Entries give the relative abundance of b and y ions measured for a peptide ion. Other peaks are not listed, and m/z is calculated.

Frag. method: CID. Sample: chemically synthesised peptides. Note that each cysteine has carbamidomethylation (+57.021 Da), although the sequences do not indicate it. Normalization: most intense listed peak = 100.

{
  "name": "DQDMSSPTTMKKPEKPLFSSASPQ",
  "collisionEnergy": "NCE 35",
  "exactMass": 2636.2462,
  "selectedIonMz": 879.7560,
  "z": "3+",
  "data": [[331.161, 2, "y3+"], [359.120, 3, "b3+"], [836.415, 3, "y8+"], [852.900, 3, "b15++"], [862.325, 6, "b8+"], [933.468, 1, "y9+"], [957.969, 1, "b17++"], [987.522, 8, "y18++"], [1031.038, 9, "y19++"], [1074.554, 16, "y20++"], [1118.535, 3, "b20++"], [1140.074, 11, "y21++"], [1154.053, 13, "b21++"], [1190.605, 2, "y11+"], [1197.569, 100, "b22++"], [1287.658, 1, "y12+"]]
}

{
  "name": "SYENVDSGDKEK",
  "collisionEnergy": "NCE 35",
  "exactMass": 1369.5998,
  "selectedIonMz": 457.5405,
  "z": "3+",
  "data": [[251.103, 10, "b2+"], [332.169, 7, "y6++"], [380.145, 1, "b3+"], [389.682, 2, "y7++"], [439.217, 2, "y8++"], [496.238, 14, "y9++"], [560.759, 100, "y10++"], [612.754, 2, "b11++"], [642.291, 4, "y11++"], [663.331, 2, "y6+"]]
}

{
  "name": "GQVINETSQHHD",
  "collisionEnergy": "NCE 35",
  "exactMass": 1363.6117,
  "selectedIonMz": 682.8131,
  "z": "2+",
  "data": [[271.104, 8, "y2+"], [285.156, 32, "b3+"], [398.240, 8, "b4+"], [408.163, 17, "y3+"], [427.175, 1, "y7++"], [484.197, 11, "y8++"], [512.283, 3, "b5+"], [536.221, 7, "y4+"], [540.739, 36, "y9++"], [590.273, 50, "y10++"], [616.294, 29, "b11++"], [623.253, 36, "y5+"], [641.325, 13, "b6+"], [654.302, 2, "y11++"], [724.301, 50, "y6+"], [742.373, 6, "b7+"], [829.405, 3, "b8+"], [853.344, 29, "y7+"], [957.464, 5, "b9+"], [967.386, 100, "y8+"], [1080.470, 57, "y9+"], [1094.522, 7, "b10+"], [1179.539, 14, "y10+"]]
}

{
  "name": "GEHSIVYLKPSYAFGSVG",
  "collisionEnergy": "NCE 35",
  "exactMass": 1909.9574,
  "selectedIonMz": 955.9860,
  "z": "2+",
  "data": [[324.130, 3, "b3+"], [411.162, 5, "b4+"], [466.230, 5, "y5+"], [506.759, 16, "y10++"], [524.246, 13, "b5+"], [537.267, 3, "y6+"], [606.325, 1, "b11++"], [623.315, 37, "b6+"], [694.366, 7, "y13++"], [723.375, 5, "b13++"], [786.378, 29, "b7+"], [787.362, 9, "y8+"], [796.909, 24, "b14++"], [825.420, 13, "b15++"], [862.954, 17, "y16++"], [868.936, 40, "b16++"], [884.415, 49, "y9+"], [899.462, 97, "b8+"], [918.470, 100, "b17++"], [927.475, 3, "y17++"], [1012.510, 48, "y10+"], [1027.557, 36, "b9+"], [1125.594, 19, "y11+"], [1211.642, 3, "b11+"], [1288.657, 44, "y12+"], [1374.705, 8, "b12+"], [1387.726, 36, "y13+"], [1445.742, 17, "b13+"], [1500.810, 5, "y14+"], [1587.842, 7, "y15+"], [1592.811, 5, "b14+"]]
}

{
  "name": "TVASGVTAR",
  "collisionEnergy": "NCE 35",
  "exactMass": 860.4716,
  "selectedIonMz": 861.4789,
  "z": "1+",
  "data": [[246.156, 9, "y2+"], [272.160, 5, "b3+"], [347.204, 34, "y3+"], [359.193, 9, "b4+"], [416.214, 97, "b5+"], [446.272, 19, "y4+"], [503.294, 100, "y5+"], [515.282, 57, "b6+"], [590.326, 67, "y6+"], [616.330, 36, "b7+"], [661.363, 47, "y7+"], [687.367, 33, "b8+"], [760.431, 41, "y8+"]]
}

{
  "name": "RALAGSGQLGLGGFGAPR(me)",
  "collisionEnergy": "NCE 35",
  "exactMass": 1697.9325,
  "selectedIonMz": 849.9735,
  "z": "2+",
  "data": [[286.187, 12, "y2+"], [341.230, 9, "b3+"], [357.224, 5, "y3+"], [412.267, 14, "b4+"], [414.246, 13, "y4+"], [423.235, 2, "y9++"], [456.257, 3, "b10++"], [469.288, 14, "b5+"], [479.777, 6, "y10++"], [512.799, 5, "b11++"], [541.309, 2, "b12++"], [543.806, 4, "y11++"], [556.320, 10, "b6+"], [561.314, 12, "y5+"], [569.820, 9, "b13++"], [572.317, 2, "y12++"], [613.342, 20, "b7+"], [615.833, 4, "y13++"], [618.336, 17, "y6+"], [643.354, 5, "b14++"], [644.344, 7, "y14++"], [671.865, 8, "b15++"], [675.357, 25, "y7+"], [679.862, 12, "y15++"], [707.383, 10, "b16++"], [736.404, 3, "y16++"], [741.400, 24, "b8+"], [755.910, 8, "b17++"], [771.923, 14, "y17++"], [788.441, 12, "y8+"], [845.463, 11, "y9+"], [854.484, 7, "b9+"], [911.506, 22, "b10+"], [958.547, 17, "y10+"], [1024.590, 33, "b11+"], [1081.611, 17, "b12+"], [1086.605, 6, "y11+"], [1138.633, 20, "b13+"], [1143.627, 16, "y12+"], [1230.659, 9, "y13+"], [1285.701, 18, "b14+"], [1287.680, 21, "y14+"], [1342.723, 14, "b15+"], [1358.718, 11, "y15+"], [1413.760, 100, "b16+"], [1471.802, 12, "y16+"], [1510.812, 18, "b17+"], [1542.839, 39, "y17+"]]
}